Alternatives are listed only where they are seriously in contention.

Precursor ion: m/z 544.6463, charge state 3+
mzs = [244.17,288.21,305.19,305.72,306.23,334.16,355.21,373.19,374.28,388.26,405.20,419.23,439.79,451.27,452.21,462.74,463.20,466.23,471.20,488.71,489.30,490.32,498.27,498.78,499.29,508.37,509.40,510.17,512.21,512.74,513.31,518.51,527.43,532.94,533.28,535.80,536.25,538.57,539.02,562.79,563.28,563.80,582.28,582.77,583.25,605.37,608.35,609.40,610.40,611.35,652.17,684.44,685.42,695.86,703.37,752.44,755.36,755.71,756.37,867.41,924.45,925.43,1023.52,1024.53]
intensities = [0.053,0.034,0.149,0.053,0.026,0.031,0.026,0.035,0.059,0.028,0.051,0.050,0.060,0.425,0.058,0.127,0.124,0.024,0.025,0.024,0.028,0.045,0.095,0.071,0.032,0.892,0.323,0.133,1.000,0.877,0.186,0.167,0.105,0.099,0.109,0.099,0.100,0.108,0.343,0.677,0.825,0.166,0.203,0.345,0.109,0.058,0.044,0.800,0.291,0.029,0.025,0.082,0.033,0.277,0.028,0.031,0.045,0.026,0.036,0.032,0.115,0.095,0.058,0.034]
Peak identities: 305.19 y3++ | 419.23 b1 | 451.27 y1 | 452.21 y1 isotope | 462.74 b6++ | 508.37 y2 | 509.40 y2 isotope | 512.21 b7++ | 539.02 p-H2O+++ | 563.28 b8++ | 582.28 b9-H2O++ | 605.37 b3 | 609.40 y3 | 610.40 y3 isotope | 752.44 b4 | 867.41 b5 | 924.45 b6 | 1023.52 b7 | 1024.53 b7 isotope
Candidates:
1) (tmtpro)-NVSFDGVTGK(tmtpro) (99%)
Molecular formula: C60[13C]14H120N14[15N]4O22; Monoisotopic mass: 1630.9176 Da; Mass error: -0.3 ppm; Matched intensity: 54%; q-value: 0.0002; From protein: Branched-chain amino acid ABC transporter, amino acid-binding protein (KY5_1964, A0A291Q5U5); Residues: 369-378; Precursor neutral mass: 1630.917 Da; Order taken from the database: V2-S3

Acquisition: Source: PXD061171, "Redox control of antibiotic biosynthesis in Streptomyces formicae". The biological source of the sample is Streptomyces formicae. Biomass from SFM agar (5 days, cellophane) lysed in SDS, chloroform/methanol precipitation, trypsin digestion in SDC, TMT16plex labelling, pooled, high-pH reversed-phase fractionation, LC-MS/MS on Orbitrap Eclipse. The sample: material: whole-cell biomass; medium: SFM agar; time: 5 days growth. The digesting enzyme was trypsin. Spectra were recorded on Orbitrap Eclipse using CID fragmentation. MS2 resolution: low (0.5 m/z tolerance).